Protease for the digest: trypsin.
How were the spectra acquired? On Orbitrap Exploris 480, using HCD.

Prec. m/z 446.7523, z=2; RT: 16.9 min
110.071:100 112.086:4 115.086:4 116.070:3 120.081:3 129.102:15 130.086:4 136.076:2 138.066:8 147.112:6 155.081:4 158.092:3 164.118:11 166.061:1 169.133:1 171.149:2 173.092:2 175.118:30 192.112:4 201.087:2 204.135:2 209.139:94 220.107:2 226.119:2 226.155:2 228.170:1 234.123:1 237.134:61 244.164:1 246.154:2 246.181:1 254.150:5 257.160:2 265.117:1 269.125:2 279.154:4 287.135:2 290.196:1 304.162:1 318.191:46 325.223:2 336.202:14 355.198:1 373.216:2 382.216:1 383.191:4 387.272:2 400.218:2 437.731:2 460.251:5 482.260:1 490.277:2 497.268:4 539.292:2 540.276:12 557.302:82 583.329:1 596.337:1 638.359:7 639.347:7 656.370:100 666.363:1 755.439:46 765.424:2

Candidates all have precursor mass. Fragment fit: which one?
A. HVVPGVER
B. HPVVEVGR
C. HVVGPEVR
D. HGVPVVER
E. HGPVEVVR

Candidate A.

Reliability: 0.99
Marked peaks: 175.118 y1, 304.162 y2, 460.251 y4, 557.302 y5, 279.154 y5^2, 656.370 y6, 755.439 y7, 237.134 b2, 336.202 b3, 490.277 b5, 158.092 y1-17, 287.135 y2-17, 539.292 y5-18, 540.276 y5-17, 638.359 y6-18, 639.347 y6-17, 318.191 b3-18, 209.139 a2, 155.081 PG internal, 254.150 VPG internal, 383.191 PGVE internal, 110.071 Imm-H, 112.086 Imm-R-17